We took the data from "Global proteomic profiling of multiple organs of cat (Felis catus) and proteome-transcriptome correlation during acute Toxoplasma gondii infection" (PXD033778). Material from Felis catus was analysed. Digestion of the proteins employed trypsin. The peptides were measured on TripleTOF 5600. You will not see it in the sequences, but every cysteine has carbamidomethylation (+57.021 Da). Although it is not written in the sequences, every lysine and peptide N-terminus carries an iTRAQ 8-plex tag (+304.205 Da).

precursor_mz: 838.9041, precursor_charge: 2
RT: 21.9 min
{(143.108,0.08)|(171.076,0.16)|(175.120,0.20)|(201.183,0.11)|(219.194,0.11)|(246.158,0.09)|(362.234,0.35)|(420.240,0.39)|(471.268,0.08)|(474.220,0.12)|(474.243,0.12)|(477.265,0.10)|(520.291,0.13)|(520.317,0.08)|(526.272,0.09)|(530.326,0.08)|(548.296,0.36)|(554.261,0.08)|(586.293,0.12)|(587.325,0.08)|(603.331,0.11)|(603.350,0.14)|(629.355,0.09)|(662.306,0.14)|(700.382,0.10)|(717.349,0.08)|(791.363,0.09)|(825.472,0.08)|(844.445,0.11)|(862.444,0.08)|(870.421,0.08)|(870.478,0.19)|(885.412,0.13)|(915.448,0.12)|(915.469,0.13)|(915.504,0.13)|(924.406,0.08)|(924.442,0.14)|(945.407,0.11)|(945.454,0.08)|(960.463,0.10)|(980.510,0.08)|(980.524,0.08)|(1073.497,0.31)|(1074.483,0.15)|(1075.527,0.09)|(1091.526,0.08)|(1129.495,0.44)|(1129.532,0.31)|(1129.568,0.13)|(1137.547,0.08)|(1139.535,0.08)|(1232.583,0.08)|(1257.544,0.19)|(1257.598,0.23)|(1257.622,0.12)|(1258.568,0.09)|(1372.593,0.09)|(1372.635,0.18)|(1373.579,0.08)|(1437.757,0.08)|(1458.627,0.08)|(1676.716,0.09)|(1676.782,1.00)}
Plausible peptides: {"DGAPSPMMPNEAR": 0.99}
Mods: only the fixed ones; Monoisotopic mass: 1675.7965 Da; Precursor error: -1.7 ppm; Share of listed intensity explained: 23%; Bond coverage: 7 of 12; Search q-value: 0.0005; Observed mass: 1675.794 Da; Residues the ladder does not order: P4-M7, P9-E11
Explained peaks:
{(143.108,0.08) = ?|(171.076,0.16) = ?|(175.120,0.20) = y1|(201.183,0.11) = ?|(219.194,0.11) = ?|(246.158,0.09) = y2|(362.234,0.35) = ?|(420.240,0.39) = b1|(471.268,0.08) = ?|(474.220,0.12) = ?|(474.243,0.12) = ?|(477.265,0.10) = b2|(520.291,0.13) = ?|(520.317,0.08) = ?|(526.272,0.09) = ?|(530.326,0.08) = ?|(548.296,0.36) = b3|(554.261,0.08) = ?|(586.293,0.12) = y5|(587.325,0.08) = ?|(603.331,0.11) = ?|(603.350,0.14) = ?|(629.355,0.09) = ?|(662.306,0.14) = ?|(700.382,0.10) = ?|(717.349,0.08) = ?|(791.363,0.09) = ?|(825.472,0.08) = ?|(844.445,0.11) = ?|(862.444,0.08) = ?|(870.421,0.08) = ?|(870.478,0.19) = ?|(885.412,0.13) = ?|(915.448,0.12) = ?|(915.469,0.13) = ?|(915.504,0.13) = ?|(924.406,0.08) = ?|(924.442,0.14) = ?|(945.407,0.11) = ?|(945.454,0.08) = ?|(960.463,0.10) = b7|(980.510,0.08) = ?|(980.524,0.08) = ?|(1073.497,0.31) = b8-H2O|(1074.483,0.15) = ?|(1075.527,0.09) = ?|(1091.526,0.08) = b8|(1129.495,0.44) = y10|(1129.532,0.31) = ?|(1129.568,0.13) = ?|(1137.547,0.08) = ?|(1139.535,0.08) = ?|(1232.583,0.08) = ?|(1257.544,0.19) = ?|(1257.598,0.23) = ?|(1257.622,0.12) = ?|(1258.568,0.09) = ?|(1372.593,0.09) = ?|(1372.635,0.18) = ?|(1373.579,0.08) = ?|(1437.757,0.08) = ?|(1458.627,0.08) = ?|(1676.716,0.09) = ?|(1676.782,1.00) = ?}